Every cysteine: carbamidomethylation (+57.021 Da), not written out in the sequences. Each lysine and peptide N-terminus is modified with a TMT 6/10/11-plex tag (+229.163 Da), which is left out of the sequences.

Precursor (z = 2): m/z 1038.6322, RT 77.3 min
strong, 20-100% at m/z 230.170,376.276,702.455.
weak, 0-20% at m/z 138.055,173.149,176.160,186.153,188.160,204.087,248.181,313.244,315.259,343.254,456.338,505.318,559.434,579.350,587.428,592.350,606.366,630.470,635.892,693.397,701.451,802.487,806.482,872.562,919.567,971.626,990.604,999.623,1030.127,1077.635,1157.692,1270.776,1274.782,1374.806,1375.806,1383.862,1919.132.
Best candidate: LIFQEGKPVTEK 0.90
Mods: only the fixed ones; Calculated monoisotopic mass: 2075.2599 Da; Precursor error: -4.8 ppm; Intensity explained: 40%; Cleavages seen: 6 of 11; Source protein: Lipopolysaccharide-responsive and beige-like anchor protein (LRBA, P50851); Location: 1154-1165; Observed mass: 2075.250 Da; Residues whose order the peaks leave open: F3-K7, P8-V9
Matched peaks: {"cleaved tag": 230.170, "a1": 315.259, "b1": 343.254, "y1": 376.276, "b2": 456.338, "y2": 505.318, "y3": 606.366, "y5": 802.487, "p-NH3++": 1030.127, "b7": 1274.782}

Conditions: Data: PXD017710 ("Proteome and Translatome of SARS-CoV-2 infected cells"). The biological material was derived from Homo sapiens. Conditions of this sample: run type: fraction series; material: cells; fraction: 6. Peptides were produced with trypsin as the protease. For these measurements the instrument was Q Exactive HF and fragmentation was done by HCD.